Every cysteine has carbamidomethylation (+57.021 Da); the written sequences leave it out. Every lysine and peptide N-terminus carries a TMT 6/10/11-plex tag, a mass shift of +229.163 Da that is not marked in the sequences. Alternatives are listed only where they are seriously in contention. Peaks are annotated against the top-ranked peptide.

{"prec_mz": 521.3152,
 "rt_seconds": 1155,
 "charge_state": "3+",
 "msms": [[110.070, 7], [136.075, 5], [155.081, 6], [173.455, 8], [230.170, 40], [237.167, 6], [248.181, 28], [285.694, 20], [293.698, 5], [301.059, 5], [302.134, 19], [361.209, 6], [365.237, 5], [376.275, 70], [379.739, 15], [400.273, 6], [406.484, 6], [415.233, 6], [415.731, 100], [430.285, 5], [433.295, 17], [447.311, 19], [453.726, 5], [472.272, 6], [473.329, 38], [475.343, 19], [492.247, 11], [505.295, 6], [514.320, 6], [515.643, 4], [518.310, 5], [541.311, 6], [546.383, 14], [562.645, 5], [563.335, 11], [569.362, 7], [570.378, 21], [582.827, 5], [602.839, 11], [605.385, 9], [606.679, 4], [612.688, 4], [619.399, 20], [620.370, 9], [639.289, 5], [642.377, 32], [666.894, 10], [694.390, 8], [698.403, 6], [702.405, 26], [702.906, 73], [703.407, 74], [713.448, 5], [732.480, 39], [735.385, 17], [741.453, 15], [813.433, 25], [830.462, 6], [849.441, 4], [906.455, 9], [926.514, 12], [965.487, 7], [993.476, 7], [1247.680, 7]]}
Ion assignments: y1+ +K at 376.275, y2+ +G at 433.295, y4+ +VS at 619.399, y5+ +I at 732.480, b2+ +SI at 430.285, b3++ +R at 293.698, b5+ +ED at 830.462, b5++ at 415.731, b6++ +I at 472.272, b3-NH3+ at 569.362, b4-NH3+ at 698.403, b5-NH3+ at 813.433, b6-NH3+ at 926.514, p-NH3+++ at 515.643, cleaved tag at 230.170
Putative peptide: SIREDIVSGK
Certainty: 0.99
Precursor error: -0.2 ppm
Share of listed intensity explained: 36%
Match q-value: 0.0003
Precursor neutral mass: 1560.924 Da
Order taken from the database: S1-I2, E4-D5, V7-S8

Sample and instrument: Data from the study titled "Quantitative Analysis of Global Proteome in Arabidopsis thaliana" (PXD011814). Origin (species): Arabidopsis thaliana. Sample details: material: seedling. Protease for the digest: trypsin. Spectra were recorded on Q Exactive using HCD fragmentation.